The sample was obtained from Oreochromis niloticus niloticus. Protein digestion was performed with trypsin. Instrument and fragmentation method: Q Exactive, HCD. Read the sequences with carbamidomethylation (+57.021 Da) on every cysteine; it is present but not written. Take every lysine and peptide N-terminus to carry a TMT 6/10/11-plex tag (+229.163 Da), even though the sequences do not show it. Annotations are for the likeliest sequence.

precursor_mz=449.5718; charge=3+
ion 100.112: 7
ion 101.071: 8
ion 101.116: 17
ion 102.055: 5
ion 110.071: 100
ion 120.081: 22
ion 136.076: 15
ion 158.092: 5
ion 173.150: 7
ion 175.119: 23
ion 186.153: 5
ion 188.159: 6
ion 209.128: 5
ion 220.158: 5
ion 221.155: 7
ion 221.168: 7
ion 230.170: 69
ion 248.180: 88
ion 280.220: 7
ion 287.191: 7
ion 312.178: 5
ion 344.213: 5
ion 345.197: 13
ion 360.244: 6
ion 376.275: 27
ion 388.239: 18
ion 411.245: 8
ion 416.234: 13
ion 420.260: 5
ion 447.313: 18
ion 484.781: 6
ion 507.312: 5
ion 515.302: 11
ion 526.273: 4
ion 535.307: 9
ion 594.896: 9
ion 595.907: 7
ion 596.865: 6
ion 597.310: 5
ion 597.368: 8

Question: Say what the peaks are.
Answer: 101.071: Q immonium, 110.071: H immonium, 120.081: F immonium, 158.092: y1-17, 175.119: y1, 230.170: whole tag, 287.191: b1, 312.178: y2, 360.244: a2, 388.239: b2, 411.245: y3, 507.312: a3, 526.273: y4, 535.307: b3, 597.310: y5

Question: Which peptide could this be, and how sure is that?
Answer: GTFSQADVHR (prob. 99%)